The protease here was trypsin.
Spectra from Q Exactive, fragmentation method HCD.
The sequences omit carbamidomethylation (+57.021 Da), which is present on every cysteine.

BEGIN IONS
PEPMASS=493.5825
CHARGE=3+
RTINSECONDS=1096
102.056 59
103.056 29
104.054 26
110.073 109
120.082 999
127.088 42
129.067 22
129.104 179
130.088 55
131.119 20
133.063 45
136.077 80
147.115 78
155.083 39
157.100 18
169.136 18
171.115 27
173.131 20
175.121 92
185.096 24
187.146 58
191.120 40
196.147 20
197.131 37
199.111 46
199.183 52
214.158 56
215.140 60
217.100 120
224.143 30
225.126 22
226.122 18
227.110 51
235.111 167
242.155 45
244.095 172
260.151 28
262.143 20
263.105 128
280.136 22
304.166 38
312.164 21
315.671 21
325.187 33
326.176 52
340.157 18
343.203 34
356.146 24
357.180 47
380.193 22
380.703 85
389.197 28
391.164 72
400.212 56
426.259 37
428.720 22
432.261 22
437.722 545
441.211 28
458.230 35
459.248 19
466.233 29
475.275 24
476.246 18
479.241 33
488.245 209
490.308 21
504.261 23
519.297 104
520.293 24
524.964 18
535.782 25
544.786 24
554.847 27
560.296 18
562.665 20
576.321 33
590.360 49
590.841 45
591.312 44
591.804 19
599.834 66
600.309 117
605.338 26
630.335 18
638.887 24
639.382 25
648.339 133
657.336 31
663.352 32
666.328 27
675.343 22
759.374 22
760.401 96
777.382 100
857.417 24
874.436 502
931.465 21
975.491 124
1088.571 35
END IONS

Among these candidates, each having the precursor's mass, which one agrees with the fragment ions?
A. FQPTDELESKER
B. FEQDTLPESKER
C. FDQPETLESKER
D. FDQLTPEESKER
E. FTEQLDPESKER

Choose D, FDQLTPEESKER.

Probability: 0.99
Ion assignments: {"Imm-F": 120.082, "y7^2": 437.722, "y7": 874.436, "y8^2": 488.245, "internal-DQ": 244.095, "a2": 235.111, "y5": 648.339, "b2": 263.105, "y8": 975.491, "y10-17^2": 600.309, "y4": 519.297, "y6": 777.382, "y1": 175.121, "b3": 391.164, "internal-LT": 215.140, "Imm-E": 102.056, "internal-LT-28": 187.146, "internal-QL-28": 214.158, "internal-DQL": 357.180, "internal-TP": 199.111, "internal-QL": 242.155, "y2": 304.166, "internal-LT-18": 197.131, "y9": 1088.571, "internal-DQLT": 458.230, "internal-QLT": 343.203, "y8-18^2": 479.241, "y11-18^2": 657.336, "y4^2": 260.151, "y6^2": 389.197, "internal-TP-28": 171.115, "y11^2": 666.328, "y9-18^2": 535.782, "internal-PEE": 356.146, "y9^2": 544.786, "y7-17": 857.417, "y6-18^2": 380.193, "y6-18": 759.374, "y3": 432.261, "y7-18^2": 428.720, "y5-18^2": 315.671, "y5-18": 630.335}